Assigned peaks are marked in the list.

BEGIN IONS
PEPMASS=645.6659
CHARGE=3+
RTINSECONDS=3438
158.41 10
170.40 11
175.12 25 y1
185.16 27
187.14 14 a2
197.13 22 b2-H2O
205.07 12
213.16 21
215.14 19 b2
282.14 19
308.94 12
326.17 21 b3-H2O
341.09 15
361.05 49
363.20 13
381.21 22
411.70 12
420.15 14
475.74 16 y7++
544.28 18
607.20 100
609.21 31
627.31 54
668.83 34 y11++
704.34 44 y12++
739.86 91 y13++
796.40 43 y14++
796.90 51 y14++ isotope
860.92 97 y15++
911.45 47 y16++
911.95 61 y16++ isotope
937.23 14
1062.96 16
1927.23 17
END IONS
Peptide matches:
- ITELAAALSDDFDRLER [0.99]
PTMs: none | Chemical formula: C83H135N23O30 | Theoretical neutral mass: 1933.9745 Da | Explained intensity: 55% | Bonds covered: 8 of 16 | Protein match: CobQ/CobB/MinD/ParA nucleotide binding domain-containing protein (MSMEG_0067, A0QNJ7) | Measured neutral mass: 1933.976 Da | Order taken from the database: A7-D10, D11-E16

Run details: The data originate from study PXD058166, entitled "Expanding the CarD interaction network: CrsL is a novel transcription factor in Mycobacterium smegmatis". The sample was prepared from Mycolicibacterium smegmatis. Conditions of this sample: material: cells; genotype: wild type (untagged); time: stationary phase (24 h); medium: Middlebrook 7H9 with 0.2% glycerol and 0.05% Tween 80; extract: anti-FLAG immunoprecipitation eluate. Protease for the digest: trypsin. Peptides were fragmented with HCD and the spectra were recorded on Orbitrap Fusion Lumos.